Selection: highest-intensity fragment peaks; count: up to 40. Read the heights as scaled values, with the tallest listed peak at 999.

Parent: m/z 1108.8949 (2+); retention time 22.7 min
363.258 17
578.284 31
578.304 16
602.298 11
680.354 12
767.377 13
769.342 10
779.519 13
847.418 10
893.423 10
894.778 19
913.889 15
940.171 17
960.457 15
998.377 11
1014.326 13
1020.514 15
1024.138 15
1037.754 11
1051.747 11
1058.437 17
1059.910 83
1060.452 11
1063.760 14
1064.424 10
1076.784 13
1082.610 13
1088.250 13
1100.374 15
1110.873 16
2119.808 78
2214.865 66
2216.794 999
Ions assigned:
y5: 578.284
y8 +ESV: 893.423
parent-H3PO4 2+: 1059.910
parent-NH3 2+: 1100.374
parent: 2216.794
Suggested sequence: MLAES[+79.9663]DES[+79.9663]GDEESVSQTDK (low, 45%) / MLAES[+79.9663]DESGDEES[+79.9663]VSQTDK (very low, 5%) / anything else (low, 50%)
Same sequence; the site is what is uncertain.
Neutral mass: 2215.775 Da

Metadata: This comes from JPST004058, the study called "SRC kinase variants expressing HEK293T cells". The sample was sourced from Homo sapiens. Sample conditions: strain: HEK293T; material: cell lysate; extract: TiO2 phosphopeptide enrichment. The digesting enzyme was trypsin.